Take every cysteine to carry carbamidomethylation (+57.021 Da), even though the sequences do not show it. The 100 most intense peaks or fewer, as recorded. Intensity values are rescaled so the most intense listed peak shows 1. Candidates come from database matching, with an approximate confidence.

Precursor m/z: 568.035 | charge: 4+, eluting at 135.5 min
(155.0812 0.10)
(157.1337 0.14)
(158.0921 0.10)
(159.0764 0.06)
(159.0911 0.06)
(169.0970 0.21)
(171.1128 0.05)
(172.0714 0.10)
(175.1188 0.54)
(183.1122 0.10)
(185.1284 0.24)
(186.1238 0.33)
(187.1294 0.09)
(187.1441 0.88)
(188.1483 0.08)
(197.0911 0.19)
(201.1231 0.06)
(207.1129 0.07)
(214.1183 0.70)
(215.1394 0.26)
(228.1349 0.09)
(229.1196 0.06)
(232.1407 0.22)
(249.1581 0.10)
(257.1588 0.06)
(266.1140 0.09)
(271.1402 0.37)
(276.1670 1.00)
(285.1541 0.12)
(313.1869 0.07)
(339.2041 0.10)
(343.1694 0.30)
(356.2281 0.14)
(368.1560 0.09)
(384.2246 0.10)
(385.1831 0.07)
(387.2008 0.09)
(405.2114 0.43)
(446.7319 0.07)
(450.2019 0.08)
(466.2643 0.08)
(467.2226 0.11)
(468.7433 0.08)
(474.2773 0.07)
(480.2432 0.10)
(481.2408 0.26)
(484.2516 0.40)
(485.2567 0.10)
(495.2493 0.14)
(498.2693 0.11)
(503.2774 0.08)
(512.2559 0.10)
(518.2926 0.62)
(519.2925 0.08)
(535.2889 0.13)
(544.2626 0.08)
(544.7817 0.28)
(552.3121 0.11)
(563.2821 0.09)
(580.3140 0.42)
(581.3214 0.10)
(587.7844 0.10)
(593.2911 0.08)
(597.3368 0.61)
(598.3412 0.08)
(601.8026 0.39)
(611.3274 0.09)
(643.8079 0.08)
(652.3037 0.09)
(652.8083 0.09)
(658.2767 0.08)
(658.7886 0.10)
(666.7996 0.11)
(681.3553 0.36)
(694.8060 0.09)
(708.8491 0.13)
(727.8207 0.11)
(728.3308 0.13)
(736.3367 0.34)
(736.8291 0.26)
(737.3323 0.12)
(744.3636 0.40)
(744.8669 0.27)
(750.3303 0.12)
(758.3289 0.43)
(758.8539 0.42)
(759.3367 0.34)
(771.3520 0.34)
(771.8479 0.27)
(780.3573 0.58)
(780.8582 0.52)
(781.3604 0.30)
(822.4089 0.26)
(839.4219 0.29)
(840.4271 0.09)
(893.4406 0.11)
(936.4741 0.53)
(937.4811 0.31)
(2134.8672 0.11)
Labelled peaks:
276.1670: y2
214.1183: b2
518.2926: y4
597.3368: b6
780.3573: y14(2+)
175.1188: y1
936.4741: y8
780.8582: y14(2+)+i
405.2114: y3
580.3140: b6-NH3
484.2516: b5
271.1402: NVG internal
681.3553: y5
771.3520: y14-H2O(2+)
186.1238: a2
937.4811: y8+i
781.3604: y14(2+)+2i
839.4219: y7
771.8479: y14-H2O(2+)+i
822.4089: y7-NH3
197.0911: b2-NH3
285.1541: GNI internal
467.2226: b5-NH3
893.4406: y16(2+)
666.7996: y11(2+)
384.2246: VGNI internal
172.0714: GN internal
581.3214: b6-NH3+i
155.0812: PG internal
485.2567: b5+i
158.0921: y1-NH3
840.4271: y7+i
228.1349: NI internal
387.2008: y3-H2O
187.1294: a2+i
598.3412: b6+i
658.2767: y11-NH3(2+)
519.2925: y4+i
468.7433: y8(2+)
313.1869: b3
385.1831: NVGN internal
159.0764: GT internal
171.1128: IG internal
Top hit: VNVGNIIGAVENMPGTYLETR with a sodium ion in place of a proton (+21.982 Da); the site is not settled
Chance of being right: 0.90
Protein: Outer membrane porin (SPO3430, Q5LMY2)
Neutral mass: 2268.111 Da

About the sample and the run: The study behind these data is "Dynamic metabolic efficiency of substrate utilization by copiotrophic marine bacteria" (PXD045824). The study covers Alteromonas macleodii and Ruegeria pomeroyi DSS-3. Sample conditions: strain: DSS-3; material: cells; medium: acetate. Cleaved with trypsin. MS instrument: Orbitrap Fusion.